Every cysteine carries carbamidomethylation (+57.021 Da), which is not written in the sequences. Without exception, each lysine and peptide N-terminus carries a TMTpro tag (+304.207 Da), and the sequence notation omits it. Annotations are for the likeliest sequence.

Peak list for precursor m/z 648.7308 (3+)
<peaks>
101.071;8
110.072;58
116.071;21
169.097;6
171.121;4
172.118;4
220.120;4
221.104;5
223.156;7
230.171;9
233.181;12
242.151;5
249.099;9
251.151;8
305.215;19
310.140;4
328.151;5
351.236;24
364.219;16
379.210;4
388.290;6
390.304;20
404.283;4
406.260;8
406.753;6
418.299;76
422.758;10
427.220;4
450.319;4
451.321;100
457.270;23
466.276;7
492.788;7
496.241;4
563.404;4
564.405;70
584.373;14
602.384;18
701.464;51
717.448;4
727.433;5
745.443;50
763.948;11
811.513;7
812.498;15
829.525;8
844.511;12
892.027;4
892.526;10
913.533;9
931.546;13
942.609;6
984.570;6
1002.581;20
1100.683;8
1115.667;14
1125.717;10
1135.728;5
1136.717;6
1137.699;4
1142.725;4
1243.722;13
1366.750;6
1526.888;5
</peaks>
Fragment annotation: 451.321 -> y1; 564.405 -> y2; 701.464 -> y3; 351.236 -> y3^2+; 829.525 -> y4; 942.609 -> y5; 1100.683 -> y7; 1526.888 -> y11; 763.948 -> y11^2+; 418.299 -> b1; 602.384 -> b3; 745.443 -> b4; 844.511 -> b5; 931.546 -> b6; 1002.581 -> b7; 1115.667 -> b8; 1243.722 -> b9; 811.513 -> y4-H2O; 812.498 -> y4-NH3; 406.753 -> y4-NH3^2+; 584.373 -> b3-H2O; 727.433 -> b4-H2O; 913.533 -> b6-H2O; 984.570 -> b7-H2O; 390.304 -> a1; 717.448 -> a4; 223.156 -> internal-HL-CO; 242.151 -> internal-LQ; 251.151 -> internal-HL; 310.140 -> internal-PSE(+14.02)-H2O; 328.151 -> internal-PSE(+14.02); 379.210 -> internal-LQH; 427.220 -> internal-PSE(+14.02)V; 101.071 -> imm(Q); 110.072 -> imm(H); 305.215 -> cleaved tag
Sequence: LPSE(+14.02)VSALQHLK
Match confidence: 0.90
PTMs: methylation on E4; Formula: C76[13C]14H152N18[15N]4O24; Calculated monoisotopic mass: 1943.1701 Da; Mass error: +0.2 ppm; Backbone bonds with an ion: 10 of 11; Protein match: Leucine-rich repeat-containing protein 20 (LRRC20, Q8TCA0); Protein positions: 89-100; Organism: Homo sapiens; Precursor neutral mass: 1943.171 Da; Stretches of unproven order: P2-S3

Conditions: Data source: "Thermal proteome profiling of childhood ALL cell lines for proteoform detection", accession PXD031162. The sample comes from Homo sapiens. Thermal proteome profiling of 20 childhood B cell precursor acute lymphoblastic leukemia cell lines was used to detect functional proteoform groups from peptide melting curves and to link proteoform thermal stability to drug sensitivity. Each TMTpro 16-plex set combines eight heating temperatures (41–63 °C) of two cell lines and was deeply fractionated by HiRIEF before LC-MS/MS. Sample details: material: cells; health: childhood B cell precursor acute lymphoblastic leukemia; extract: soluble protein after heat treatment; fraction: 57. The digest was prepared with trypsin. Mass spectrometer: Q Exactive HF. Fragmentation method: HCD.